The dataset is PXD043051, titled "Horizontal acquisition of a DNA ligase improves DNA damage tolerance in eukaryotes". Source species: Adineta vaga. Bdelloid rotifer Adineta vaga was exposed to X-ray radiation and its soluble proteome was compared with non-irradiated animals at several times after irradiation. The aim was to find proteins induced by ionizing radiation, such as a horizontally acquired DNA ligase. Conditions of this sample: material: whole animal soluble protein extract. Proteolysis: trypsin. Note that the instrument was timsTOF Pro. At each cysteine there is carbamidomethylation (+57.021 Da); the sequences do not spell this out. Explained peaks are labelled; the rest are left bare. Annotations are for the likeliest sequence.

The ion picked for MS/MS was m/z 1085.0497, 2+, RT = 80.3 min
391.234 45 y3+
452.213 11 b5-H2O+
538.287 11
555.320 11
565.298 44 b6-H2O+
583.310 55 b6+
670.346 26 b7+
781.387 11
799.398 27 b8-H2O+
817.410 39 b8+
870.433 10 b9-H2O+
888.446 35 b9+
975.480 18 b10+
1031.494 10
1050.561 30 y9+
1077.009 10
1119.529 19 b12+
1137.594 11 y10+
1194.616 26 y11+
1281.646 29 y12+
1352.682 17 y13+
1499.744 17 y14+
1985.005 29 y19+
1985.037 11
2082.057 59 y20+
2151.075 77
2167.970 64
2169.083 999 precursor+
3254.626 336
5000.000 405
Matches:
1. SPPSTISFASGSPNTSLFPFK [0.99]
Calculated monoisotopic mass: 2168.0790 Da; Precursor mass error: +2.7 ppm; Bond coverage: 10 of 20; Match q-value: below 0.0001; Neutral mass: 2168.085 Da